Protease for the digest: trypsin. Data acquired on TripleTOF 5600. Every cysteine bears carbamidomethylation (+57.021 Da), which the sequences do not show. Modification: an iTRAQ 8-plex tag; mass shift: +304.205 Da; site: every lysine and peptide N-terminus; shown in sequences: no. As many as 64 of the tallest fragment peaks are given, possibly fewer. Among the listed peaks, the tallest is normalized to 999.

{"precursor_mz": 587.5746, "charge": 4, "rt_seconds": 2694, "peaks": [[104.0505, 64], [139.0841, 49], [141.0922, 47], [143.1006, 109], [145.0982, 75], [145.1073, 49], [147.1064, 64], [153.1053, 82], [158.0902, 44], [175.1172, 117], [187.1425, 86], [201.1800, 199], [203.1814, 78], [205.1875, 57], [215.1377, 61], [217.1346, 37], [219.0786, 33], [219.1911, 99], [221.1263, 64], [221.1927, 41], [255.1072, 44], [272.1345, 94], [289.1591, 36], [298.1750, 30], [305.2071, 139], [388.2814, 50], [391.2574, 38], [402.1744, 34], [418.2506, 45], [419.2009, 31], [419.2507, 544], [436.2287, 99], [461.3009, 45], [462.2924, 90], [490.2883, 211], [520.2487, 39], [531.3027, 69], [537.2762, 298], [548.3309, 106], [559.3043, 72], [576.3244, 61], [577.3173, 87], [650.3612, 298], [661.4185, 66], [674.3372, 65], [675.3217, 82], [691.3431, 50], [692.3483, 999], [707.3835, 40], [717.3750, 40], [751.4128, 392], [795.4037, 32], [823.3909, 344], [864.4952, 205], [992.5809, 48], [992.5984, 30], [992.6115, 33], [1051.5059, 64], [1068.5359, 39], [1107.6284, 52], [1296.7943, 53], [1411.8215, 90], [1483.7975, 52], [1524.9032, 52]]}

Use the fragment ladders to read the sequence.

Precursor at m/z 587.5746 and 4+, hence neutral mass 2346.269 Da.

y ladder as read from the C-terminus, with water plus a proton (19.018) as the base:
y1 175.1172: +156.0994 = R
y2 289.1591: +114.0419 = N
y3 436.2287: +147.0696 = F
y4 537.2762: +101.0475 = T
y5 650.3612: +113.0850 = L/I
y6 751.4128: +101.0516 = T
y7 864.4952: +113.0824 = L/I
y8 1296.7943: +432.2991 = K(+304.21)
y9 1411.8215: +115.0272 = D
y10 1524.9032: +113.0817 = L/I
Last y -> MH+ (whole peptide): 822.37 = a gap that this step does not resolve

b-ion ladder, read starting at the N-terminus, from a single proton (1.007):
b1 419.2507: +418.2434 = N with the terminal +304.21
b2 490.2883: +71.0376 = A
b3 577.3173: +87.0290 = S
b4 692.3483: +115.0310 = D
b5 823.3909: +131.0426 = M
b7 1051.5059: +228.1150 = a gap that could be D + L/I, or E + V
b8 1483.7975: +432.2916 = K(+304.21)

For the matched peptide, NASDMIDKLTLTFNR, the calculated mass is 2346.283 Da. The masses do not tell L from I, so that choice is not read from the ladders.

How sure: 99%
Fragment assignments:
mz,ion
175.1172,y1
289.1591,y2
436.2287,y3
537.2762,y4
650.3612,y5
751.4128,y6
864.4952,y7
1296.7943,y8
1411.8215,y9
1524.9032,y10
419.2507,b1
490.2883,b2
577.3173,b3
692.3483,b4
823.3909,b5
1051.5059,b7
1483.7975,b8
158.0902,y1-NH3
272.1345,y2-NH3
419.2009,y3-NH3
520.2487,y4-NH3
559.3043,b3-H2O
674.3372,b4-H2O
675.3217,b4-NH3
391.2574,a1
462.2924,a2
187.1425,LT-CO internal
215.1377,LT internal
548.3309,DK internal
661.4185,IDK internal
104.0505,immonium M